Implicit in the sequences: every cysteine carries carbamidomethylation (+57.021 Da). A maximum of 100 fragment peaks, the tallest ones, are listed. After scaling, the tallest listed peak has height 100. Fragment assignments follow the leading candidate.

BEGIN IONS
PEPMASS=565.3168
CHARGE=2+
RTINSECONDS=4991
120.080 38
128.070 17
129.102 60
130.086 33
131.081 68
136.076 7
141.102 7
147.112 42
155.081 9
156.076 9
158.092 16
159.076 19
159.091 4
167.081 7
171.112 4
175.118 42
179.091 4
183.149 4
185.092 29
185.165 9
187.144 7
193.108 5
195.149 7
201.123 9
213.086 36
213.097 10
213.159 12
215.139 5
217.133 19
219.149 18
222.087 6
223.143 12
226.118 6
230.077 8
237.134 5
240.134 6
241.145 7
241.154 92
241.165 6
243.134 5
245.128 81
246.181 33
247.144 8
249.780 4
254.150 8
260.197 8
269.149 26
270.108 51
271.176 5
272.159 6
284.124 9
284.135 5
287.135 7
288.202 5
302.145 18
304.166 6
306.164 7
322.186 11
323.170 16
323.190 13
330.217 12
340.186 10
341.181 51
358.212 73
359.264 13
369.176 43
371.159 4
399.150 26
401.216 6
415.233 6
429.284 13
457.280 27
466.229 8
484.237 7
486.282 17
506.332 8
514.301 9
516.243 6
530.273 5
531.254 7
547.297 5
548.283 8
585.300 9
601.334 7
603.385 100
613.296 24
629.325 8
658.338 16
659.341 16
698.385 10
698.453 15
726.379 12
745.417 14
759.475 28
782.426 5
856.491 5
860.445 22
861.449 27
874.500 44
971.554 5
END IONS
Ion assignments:
- y5, 603.385
- int(PFI), 358.212
- a2, 131.081
- y1-H2O, 129.102
- int(PDG), 270.108
- y8, 874.500
- int(PDGV), 369.176
- y1, 147.112
- immonium F, 120.080
- y1-NH3, 130.086
- y2, 246.181
- y7, 759.475
- int(VPFI), 457.280
- int(PDGVPF), 613.296
- b2, 159.076
- y9 2+, 486.282
- y3, 359.264
- int(APD), 284.124
- int(GVP), 254.150
- int(PDGVP), 466.229
- y4, 506.332
- int(GVPF), 401.216
- y8-H2O, 856.491
- y9, 971.554
- b4, 371.159
What it could be:
1) SAPDGVPFIVK (0.99)
Elemental formula: C53H84N12O15; Calculated monoisotopic mass: 1128.6179 Da; Intensity explained: 43%; Cleavages seen: 8 of 10; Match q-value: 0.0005; Protein match: Rho GTPase-activating protein 45 (ARHGAP45, Q92619); Taxon: Homo sapiens; Observed mass: 1128.619 Da

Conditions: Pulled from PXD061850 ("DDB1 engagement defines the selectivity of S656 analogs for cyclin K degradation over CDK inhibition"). Material from Homo sapiens was analysed. The sample: strain: OCI-AML5; material: cells. Proteins were subjected to digestion with trypsin. Instrument used: Q Exactive HF. Fragmentation used: HCD.